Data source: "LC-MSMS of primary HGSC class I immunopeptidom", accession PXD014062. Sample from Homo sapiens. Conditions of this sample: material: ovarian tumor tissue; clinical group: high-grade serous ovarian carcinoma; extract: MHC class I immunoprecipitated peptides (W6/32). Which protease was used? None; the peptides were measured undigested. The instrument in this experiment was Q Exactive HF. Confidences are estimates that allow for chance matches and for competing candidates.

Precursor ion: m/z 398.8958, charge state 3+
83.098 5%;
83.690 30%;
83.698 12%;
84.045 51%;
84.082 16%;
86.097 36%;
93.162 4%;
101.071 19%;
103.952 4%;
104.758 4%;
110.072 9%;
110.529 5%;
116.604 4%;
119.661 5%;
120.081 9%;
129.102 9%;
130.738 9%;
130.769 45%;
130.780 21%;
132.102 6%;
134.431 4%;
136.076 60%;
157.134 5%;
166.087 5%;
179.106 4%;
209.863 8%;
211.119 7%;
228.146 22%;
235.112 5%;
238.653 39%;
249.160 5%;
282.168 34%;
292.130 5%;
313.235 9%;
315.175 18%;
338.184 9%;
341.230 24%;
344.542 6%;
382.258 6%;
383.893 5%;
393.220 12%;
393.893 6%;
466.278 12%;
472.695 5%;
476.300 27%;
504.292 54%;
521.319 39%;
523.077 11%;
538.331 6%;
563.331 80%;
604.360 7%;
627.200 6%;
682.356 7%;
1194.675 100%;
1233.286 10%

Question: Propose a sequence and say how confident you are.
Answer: {"ARIYQPKRY": 0.99}

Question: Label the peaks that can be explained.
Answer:
y2 338.184
y3 466.278
y4 563.331
y4^2 282.168
b2 228.146
b3 341.230
b4 504.292
b2-NH3 211.119
a3 313.235
a4 476.300
prec-NH3^3 393.220
prec 1194.675
int. PKR 382.258
imm(Q-NH3) 84.045
imm(K-NH3) 84.082
imm(L/I) 86.097
imm(Q) 101.071
imm(Y) 136.076

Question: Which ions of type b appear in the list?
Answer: b2, b3 and b4.